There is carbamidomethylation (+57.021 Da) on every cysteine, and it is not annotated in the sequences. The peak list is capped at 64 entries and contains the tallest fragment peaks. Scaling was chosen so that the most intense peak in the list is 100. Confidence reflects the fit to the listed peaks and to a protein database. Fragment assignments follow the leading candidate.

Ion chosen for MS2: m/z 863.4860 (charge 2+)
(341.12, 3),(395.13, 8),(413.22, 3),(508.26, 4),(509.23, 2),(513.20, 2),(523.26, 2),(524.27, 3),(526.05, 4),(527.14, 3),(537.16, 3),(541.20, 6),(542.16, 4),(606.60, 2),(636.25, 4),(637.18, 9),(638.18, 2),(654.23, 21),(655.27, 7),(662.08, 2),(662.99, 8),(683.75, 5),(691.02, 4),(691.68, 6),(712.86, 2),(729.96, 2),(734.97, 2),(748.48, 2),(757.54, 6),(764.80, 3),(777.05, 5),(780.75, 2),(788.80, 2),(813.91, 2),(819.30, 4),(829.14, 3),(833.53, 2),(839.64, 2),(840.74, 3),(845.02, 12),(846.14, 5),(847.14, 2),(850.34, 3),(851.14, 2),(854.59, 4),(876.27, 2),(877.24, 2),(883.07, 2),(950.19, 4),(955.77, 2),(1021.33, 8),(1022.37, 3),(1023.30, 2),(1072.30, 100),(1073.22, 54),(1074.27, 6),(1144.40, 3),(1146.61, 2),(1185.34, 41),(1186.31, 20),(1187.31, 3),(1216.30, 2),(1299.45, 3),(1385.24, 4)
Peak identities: 662.08 [y6] | 777.05 [y7] | 876.27 [y8] | 1072.30 [y10] | 1185.34 [y11] | 813.91 [y15(2+)] | 341.12 [b3] | 541.20 [b5] | 654.23 [b6] | 850.34 [b8] | 636.25 [b6-H2O] | 637.18 [b6-NH3] | 513.20 [a5] | 638.18 [b6-NH3 M+1] | 655.27 [b6 M+1] | 1073.22 [y10 M+1] | 1186.31 [y11 M+1]
First choice: VLQSLIPVVDSDVVDK - 99%
Molecular formula: C77H132N18O26; Monoisotopic mass: 1724.9560 Da; Share of listed intensity explained: 63%; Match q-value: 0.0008; Protein: Phosphatase PP2A regulatory subunit A/Splicing factor 3B subunit 1-like HEAT repeat domain-containing protein (KP509_12G057300, A0A8T2TJB9); Neutral mass: 1724.957 Da; Residues the ladder does not order: L2-Q3, S4-L5, P7-V8, S11-K16

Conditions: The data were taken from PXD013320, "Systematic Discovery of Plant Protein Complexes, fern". The analysed material came from Ceratopteris richardii. Recorded for this sample: run type: fraction series; material: frond extract; extract: native extract, size exclusion chromatography. enzyme=trypsin. The instrument in this experiment was Orbitrap Fusion. Low-resolution MS/MS; allow 0.5 m/z on fragment masses.